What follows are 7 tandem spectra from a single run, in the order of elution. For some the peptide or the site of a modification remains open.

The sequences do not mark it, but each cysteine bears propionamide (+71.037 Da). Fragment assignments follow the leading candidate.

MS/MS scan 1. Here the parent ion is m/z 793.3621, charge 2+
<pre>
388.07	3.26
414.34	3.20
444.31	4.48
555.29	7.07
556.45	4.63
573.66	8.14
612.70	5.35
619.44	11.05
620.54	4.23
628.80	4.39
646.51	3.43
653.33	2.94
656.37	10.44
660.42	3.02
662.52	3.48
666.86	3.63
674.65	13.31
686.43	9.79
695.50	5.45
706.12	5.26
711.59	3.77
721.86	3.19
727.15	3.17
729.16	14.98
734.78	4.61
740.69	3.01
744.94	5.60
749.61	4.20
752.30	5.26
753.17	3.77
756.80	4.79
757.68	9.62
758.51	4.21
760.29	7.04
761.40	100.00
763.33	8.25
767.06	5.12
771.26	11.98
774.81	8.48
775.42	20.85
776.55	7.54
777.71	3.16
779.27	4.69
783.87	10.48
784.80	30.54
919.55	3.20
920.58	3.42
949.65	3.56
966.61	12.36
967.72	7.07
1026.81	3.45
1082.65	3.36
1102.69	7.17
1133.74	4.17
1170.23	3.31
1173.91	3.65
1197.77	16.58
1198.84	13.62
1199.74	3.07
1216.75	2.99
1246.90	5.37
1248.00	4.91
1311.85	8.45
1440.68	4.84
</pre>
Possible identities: unknown
Measured neutral mass: 1584.710 Da

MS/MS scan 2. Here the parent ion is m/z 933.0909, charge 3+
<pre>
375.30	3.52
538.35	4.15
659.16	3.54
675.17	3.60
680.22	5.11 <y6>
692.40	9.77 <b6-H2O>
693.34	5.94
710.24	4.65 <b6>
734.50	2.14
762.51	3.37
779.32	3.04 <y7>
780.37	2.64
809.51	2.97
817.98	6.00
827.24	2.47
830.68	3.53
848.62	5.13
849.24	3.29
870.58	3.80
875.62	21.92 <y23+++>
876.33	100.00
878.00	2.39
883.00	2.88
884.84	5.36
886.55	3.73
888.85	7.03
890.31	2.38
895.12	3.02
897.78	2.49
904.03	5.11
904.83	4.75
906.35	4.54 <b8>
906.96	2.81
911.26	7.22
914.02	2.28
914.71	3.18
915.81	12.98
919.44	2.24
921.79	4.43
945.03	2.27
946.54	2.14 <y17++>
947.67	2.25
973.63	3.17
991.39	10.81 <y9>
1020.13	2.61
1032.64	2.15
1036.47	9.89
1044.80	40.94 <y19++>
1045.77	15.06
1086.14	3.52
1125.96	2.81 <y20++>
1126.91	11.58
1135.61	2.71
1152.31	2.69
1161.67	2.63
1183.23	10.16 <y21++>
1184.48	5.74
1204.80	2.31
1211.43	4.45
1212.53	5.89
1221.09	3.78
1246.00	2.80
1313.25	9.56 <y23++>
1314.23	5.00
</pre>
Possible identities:
1) ATPYNYPVPVRDDGNM[Oxidation]PDVPSHPQD - 90%
Elemental formula: C121H177N33O42S
Calculated mass: 2796.2450 Da
Backbone bonds with an ion: 8 of 24
Measured neutral mass: 2796.251 Da
Peptide ends: one end was not made by the enzyme
Order not fixed by the main ion series: A1-T2, P3-Y4, P7-V8, P9-M16, P17-D18, P20-D25

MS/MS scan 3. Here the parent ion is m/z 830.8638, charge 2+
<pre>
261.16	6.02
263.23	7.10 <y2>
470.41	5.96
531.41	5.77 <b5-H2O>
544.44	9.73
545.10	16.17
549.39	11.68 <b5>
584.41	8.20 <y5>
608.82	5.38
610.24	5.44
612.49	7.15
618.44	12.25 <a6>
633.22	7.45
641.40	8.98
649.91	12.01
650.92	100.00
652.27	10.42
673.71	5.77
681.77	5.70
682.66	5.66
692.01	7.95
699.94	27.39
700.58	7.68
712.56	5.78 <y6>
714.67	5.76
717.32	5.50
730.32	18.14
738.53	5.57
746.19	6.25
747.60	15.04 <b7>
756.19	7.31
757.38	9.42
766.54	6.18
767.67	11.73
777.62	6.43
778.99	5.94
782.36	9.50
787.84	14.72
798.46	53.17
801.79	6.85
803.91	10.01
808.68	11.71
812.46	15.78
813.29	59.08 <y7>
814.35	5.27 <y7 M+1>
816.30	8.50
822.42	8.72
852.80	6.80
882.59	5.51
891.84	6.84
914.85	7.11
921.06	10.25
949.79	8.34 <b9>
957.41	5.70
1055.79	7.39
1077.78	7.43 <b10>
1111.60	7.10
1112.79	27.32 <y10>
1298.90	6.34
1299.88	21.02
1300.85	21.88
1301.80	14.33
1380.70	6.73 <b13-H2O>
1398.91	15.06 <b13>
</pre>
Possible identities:
1) STMDNPTTTQYASLM - 65%
2) something else - 35%
Measured neutral mass: 1659.713 Da

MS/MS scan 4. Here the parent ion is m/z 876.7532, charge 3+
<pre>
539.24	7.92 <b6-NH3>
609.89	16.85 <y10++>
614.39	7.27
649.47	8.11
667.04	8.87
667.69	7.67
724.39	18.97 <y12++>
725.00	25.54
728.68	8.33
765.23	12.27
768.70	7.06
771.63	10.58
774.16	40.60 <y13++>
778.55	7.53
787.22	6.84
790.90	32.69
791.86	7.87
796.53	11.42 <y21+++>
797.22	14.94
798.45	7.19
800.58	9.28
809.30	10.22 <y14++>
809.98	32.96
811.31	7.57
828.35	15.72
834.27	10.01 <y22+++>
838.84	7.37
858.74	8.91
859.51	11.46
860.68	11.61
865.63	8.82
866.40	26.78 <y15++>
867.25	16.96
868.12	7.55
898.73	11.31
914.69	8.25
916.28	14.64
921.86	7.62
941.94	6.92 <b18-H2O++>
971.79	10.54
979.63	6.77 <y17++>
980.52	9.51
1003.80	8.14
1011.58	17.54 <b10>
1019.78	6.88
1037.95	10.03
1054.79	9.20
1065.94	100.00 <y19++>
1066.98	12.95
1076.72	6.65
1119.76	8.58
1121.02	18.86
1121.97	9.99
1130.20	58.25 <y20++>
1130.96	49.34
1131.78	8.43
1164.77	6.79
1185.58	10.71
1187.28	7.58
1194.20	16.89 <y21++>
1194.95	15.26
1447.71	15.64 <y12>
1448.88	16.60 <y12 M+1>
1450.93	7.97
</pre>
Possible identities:
1) AGLQEGDQVLAVNDVDFQ[Deamidated]DIEHSK - 55%
2) AGLQEGDQVLAVN[Deamidated]DVDFQDIEHSK - 35%
3) something else - 10%
Positional isomers that this scan does not fully resolve.
Measured neutral mass: 2627.238 Da

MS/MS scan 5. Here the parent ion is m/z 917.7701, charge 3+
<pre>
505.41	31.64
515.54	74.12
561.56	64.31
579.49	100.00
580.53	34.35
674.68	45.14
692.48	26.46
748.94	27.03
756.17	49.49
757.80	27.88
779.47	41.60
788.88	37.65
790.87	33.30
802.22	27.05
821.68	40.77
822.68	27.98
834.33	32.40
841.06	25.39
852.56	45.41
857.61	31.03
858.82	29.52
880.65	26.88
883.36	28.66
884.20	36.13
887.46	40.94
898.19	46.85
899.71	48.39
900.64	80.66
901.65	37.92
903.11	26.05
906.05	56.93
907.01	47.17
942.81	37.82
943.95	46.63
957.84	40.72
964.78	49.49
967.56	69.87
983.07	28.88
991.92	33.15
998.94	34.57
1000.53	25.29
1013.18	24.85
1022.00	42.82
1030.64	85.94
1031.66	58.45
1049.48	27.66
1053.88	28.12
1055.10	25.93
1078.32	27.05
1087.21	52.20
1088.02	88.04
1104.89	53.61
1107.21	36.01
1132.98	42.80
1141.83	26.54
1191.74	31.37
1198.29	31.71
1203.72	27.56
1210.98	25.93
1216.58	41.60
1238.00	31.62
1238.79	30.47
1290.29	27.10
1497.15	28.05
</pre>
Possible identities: unidentified
Measured neutral mass: 2750.288 Da

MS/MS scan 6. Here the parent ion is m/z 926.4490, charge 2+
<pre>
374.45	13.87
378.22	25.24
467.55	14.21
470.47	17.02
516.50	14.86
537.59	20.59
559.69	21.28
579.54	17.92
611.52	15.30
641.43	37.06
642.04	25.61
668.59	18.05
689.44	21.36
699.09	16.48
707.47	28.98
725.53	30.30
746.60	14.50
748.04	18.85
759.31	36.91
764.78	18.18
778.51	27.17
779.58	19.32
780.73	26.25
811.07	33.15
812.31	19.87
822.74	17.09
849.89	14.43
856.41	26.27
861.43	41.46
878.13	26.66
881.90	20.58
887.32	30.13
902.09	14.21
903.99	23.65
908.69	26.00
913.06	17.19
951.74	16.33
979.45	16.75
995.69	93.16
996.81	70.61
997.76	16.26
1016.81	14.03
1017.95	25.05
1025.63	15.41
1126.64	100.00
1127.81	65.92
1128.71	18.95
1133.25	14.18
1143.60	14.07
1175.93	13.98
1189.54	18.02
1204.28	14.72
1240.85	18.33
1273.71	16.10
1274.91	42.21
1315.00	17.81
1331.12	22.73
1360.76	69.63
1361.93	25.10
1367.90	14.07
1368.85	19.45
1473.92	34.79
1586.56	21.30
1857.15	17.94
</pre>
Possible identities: no confident match
Measured neutral mass: 1850.883 Da

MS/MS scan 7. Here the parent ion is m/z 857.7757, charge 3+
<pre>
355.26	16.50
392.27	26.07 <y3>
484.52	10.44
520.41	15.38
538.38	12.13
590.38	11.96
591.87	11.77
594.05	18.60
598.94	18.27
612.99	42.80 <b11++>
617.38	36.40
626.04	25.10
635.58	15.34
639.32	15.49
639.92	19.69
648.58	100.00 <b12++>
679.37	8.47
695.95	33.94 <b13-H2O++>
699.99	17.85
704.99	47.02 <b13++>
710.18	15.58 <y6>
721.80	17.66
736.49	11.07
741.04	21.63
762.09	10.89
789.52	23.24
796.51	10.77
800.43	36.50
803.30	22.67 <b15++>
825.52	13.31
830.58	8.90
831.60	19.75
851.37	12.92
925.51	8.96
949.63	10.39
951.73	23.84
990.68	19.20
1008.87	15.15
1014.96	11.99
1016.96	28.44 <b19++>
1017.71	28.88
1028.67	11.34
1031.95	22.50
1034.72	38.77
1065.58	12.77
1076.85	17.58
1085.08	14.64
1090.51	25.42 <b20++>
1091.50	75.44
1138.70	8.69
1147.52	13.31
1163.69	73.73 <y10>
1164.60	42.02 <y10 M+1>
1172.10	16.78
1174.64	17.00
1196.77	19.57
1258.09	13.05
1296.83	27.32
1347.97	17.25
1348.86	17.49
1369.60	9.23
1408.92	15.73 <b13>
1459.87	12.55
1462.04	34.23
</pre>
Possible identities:
1) SVHPYEVAEVIALPVEQGNFPYL - 80%
2) something else - 20%
Measured neutral mass: 2570.305 Da

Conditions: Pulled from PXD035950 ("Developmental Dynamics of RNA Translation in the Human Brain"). Sample origin: Homo sapiens. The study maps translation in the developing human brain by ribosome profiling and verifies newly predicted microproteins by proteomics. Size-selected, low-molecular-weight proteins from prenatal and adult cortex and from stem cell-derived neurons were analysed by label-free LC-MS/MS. Conditions of this sample: material: neurons. For digestion, trypsin was used. Fragmentation was carried out by CID, with LTQ Orbitrap Velos as the instrument. Fragment m/z values are accurate only to about 0.5.